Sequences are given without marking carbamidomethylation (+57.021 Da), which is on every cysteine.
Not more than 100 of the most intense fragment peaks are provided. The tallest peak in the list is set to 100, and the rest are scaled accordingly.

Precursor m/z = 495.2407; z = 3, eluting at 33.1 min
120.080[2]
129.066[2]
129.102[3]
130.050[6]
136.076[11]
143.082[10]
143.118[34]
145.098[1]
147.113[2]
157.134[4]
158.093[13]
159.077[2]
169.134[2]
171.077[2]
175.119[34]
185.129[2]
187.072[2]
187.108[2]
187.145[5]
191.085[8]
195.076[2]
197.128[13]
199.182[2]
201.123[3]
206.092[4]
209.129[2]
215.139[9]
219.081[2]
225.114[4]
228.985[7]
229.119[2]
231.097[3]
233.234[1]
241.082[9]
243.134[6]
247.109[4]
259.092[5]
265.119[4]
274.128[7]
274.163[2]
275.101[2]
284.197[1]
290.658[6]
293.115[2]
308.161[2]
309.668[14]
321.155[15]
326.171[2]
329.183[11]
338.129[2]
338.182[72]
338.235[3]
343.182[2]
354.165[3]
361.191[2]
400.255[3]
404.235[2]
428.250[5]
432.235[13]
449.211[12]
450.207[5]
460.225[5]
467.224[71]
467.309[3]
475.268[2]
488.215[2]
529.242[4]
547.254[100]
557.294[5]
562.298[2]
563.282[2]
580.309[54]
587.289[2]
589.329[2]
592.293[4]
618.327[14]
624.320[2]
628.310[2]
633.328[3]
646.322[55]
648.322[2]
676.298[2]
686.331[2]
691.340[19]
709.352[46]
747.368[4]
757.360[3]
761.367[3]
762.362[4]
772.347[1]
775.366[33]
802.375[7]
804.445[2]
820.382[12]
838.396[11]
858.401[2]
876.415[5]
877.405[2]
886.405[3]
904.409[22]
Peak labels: y1 175.119, y2 338.182, y3 467.224, y4 580.309, y4^2+ 290.658, y5 709.352, y6 838.396, y10^2+ 633.328, b2 219.081, b3 361.191, b5 547.254, b5^2+ 274.128, b6 646.322, b7 775.366, b8 904.409, y1-NH3 158.093, y2-NH3 321.155, y3-H2O 449.211, y3-H2O^2+ 225.114, y4-H2O 562.298, y4-NH3 563.282, y5-H2O 691.340, y6-H2O 820.382, y7-H2O^2+ 460.225, y10-H2O^2+ 624.320, b3-H2O 343.182, b5-H2O 529.242, b6-H2O 628.310, b7-H2O 757.360, b8-H2O 886.405, a2 191.085, a6 618.327, a7 747.368, a8 876.415, int AD-CO 159.077, int AD 187.072, int VE-CO 201.123, int EI-CO 215.139, int VE 229.119, int EE-CO 231.097, int EE-H2O 241.082, int EI 243.134, int EE 259.092, int EY-CO 265.119, int EY-H2O 275.101, int EY 293.115, int K[Methyl]AD 329.183, int K[Methyl]ADV 428.250, imm(Y) 136.076
Possible identities:
  SMK[Methyl]ADVEEIEYR | 90%
Mods: methylation on K3
Formula: C63H102N16O23S
Error: -1.5 ppm
Backbone bonds with an ion: 9 of 11
Precursor neutral mass: 1482.700 Da
Order not shown by the fragments: S1-M2, A4-D5

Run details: Sample conditions: organism: Metallosphaera javensis; material: whole cells; treatment: none (host monoculture). Proteins were cut into peptides with trypsin. Instrument and fragmentation method: Orbitrap Exploris 480, HCD.